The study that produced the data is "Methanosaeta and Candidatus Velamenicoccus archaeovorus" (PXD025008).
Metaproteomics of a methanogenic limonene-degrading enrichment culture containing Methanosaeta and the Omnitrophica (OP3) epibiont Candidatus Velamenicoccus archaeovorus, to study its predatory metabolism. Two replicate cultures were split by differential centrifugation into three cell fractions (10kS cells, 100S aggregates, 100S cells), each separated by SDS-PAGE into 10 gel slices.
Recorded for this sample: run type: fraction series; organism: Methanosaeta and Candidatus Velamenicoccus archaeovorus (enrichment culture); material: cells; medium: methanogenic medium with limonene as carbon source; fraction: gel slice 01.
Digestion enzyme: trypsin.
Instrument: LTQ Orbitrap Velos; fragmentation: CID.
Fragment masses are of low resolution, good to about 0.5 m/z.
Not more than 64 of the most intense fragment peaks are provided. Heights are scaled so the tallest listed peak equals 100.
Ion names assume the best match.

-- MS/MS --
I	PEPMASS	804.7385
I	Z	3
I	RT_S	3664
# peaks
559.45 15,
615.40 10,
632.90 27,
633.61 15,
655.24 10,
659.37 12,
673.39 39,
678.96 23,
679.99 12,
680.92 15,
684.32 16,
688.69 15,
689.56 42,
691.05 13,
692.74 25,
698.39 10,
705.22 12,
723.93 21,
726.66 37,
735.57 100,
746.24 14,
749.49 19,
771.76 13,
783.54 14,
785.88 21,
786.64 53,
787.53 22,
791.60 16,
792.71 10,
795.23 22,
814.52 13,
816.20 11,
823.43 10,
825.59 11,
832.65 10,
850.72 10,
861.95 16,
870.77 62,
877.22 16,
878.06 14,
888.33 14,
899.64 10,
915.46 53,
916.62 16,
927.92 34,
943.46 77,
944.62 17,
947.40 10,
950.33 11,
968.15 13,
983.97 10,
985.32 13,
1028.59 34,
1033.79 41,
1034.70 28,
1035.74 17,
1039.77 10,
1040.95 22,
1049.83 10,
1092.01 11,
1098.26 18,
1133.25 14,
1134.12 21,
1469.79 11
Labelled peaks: 559.45 = y5 | 673.39 = y6 +N | 786.64 = y7 +I | 915.46 = y8 +E | 749.49 = b13 2+ | 870.77 = b15 2+ +EI | 927.92 = b16 2+ +N | 1098.26 = b19 2+ +PED | 1028.59 = y9 or b9 | 787.53 = y7 iso1 | 916.62 = y8 iso1
Top candidate: SWSLEKEAPIGWIEINPEDAK (good)
Theoretical neutral mass: 2411.2009 Da; Mass error: -3.0 ppm; Bonds covered: 5 of 20; Neutral mass: 2411.194 Da; Order taken from the database: S1-I13, P17-D19, A20-K21